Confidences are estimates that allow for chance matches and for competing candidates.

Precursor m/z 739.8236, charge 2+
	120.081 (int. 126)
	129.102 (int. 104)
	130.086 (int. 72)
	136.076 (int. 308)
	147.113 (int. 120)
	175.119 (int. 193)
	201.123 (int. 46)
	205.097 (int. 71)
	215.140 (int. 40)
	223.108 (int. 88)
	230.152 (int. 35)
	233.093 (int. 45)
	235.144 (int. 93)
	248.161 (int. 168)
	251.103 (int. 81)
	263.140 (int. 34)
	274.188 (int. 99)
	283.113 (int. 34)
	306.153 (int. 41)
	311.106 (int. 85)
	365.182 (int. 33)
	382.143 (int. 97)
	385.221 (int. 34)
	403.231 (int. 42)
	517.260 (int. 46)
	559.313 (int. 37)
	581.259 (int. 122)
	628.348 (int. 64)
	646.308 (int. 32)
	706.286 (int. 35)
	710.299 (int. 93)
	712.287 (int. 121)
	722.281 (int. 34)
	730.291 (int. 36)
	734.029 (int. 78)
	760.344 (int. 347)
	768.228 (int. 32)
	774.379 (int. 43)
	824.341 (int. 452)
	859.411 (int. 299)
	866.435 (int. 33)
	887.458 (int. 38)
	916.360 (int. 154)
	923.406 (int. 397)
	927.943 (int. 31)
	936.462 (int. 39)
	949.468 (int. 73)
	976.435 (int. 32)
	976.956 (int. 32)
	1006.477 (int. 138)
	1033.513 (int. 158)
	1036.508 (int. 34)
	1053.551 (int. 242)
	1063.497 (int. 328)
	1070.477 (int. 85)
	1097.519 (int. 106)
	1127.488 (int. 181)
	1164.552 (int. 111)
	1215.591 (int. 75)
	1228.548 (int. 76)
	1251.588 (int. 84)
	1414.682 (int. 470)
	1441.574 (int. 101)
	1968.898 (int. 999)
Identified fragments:
mz,ion
175.119,y1+
581.259,y4+
710.299,y5+
824.341,y6+
923.406,y7+
1070.477,y8+
1228.548,y10+
251.103,b2+
517.260,y4-CH4SO+
760.344,y6-CH4SO+
859.411,y7-CH4SO+
1006.477,y8-CH4SO+
1063.497,y9-CH4SO+
1164.552,y10-CH4SO+
1251.588,y11-CH4SO+
233.093,b2-H2O+
223.108,a2+
120.081,imm(F)
136.076,imm(Y)
Proposed peptide: YSTGFVNEQM[Oxidation]MR (tentative, 55%) or YSTGFVNEQMM[Oxidation]R (tentative, 45%)
From protein: NADH-cytochrome b5 reductase (LOC113508463, A0A7E5X2B7)
Position in protein: 268-279

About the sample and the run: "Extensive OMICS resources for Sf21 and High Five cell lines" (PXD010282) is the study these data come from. The study's record names Spodoptera frugiperda and Trichoplusia ni. Sample details: strain: High Five; material: cells; extract: tryptic peptides, high pH reversed-phase prefractionated; method: MaxQuant Andromeda peak list, HCD FTMS. The enzyme used for digestion was trypsin. Processing: isotope clusters collapsed and converted to charge 1; other peaks left as measured.